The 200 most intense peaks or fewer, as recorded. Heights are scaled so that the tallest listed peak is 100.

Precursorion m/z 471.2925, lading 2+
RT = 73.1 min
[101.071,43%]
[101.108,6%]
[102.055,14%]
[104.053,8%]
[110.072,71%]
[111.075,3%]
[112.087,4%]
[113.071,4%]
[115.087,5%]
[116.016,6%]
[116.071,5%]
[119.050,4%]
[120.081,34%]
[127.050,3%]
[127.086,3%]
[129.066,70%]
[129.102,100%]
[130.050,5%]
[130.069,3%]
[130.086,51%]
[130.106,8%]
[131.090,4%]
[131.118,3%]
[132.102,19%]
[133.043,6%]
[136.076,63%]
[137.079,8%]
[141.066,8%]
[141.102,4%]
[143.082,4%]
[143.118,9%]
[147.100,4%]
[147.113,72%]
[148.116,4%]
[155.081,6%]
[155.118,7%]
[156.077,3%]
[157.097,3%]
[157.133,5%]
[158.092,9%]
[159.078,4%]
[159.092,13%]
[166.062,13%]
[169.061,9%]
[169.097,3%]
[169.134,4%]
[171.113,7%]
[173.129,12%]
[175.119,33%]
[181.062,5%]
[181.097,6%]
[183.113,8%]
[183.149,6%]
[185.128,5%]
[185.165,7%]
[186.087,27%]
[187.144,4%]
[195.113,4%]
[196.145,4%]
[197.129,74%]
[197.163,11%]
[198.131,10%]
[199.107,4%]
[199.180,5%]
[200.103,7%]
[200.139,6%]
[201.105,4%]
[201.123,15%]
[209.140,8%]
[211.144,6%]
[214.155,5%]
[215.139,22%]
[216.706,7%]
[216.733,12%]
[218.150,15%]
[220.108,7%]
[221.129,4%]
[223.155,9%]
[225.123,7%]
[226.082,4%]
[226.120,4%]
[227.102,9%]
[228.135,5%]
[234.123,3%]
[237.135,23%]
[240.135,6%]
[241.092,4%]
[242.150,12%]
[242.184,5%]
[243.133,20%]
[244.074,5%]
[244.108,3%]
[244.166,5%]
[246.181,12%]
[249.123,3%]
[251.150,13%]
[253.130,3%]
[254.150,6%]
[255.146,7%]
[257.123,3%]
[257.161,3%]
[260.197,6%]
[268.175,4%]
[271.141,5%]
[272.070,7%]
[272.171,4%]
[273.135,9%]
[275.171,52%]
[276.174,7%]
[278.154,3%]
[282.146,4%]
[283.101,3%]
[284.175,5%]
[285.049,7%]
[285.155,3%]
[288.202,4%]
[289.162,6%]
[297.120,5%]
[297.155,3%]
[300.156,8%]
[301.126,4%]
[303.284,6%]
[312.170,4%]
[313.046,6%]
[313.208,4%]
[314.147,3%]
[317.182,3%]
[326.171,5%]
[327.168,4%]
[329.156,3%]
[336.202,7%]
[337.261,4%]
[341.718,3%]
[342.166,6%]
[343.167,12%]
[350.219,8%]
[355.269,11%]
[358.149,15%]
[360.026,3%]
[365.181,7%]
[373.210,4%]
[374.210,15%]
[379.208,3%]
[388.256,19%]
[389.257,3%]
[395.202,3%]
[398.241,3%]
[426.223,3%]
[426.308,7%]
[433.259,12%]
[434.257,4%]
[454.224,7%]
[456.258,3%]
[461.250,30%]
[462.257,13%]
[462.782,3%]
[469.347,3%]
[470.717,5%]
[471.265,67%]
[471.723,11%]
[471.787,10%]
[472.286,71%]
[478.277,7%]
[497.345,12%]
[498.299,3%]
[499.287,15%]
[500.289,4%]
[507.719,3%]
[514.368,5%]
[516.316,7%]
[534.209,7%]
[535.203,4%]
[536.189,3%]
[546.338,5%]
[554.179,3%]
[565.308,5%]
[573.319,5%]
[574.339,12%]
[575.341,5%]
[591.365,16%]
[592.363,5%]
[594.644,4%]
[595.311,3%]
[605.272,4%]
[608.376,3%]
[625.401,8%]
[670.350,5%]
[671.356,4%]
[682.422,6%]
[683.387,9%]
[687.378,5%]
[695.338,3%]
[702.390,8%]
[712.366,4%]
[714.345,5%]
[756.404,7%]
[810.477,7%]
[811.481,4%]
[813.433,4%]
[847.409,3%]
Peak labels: none made
Match: unknown
Observed mass: 940.570 Da

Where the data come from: Source organism: Homo sapiens. Conditions of this sample: material: brain tissue; clinical group: control. Proteins were subjected to digestion with trypsin. Mass spectrometer: Q Exactive HF. Fragmentation method: HCD.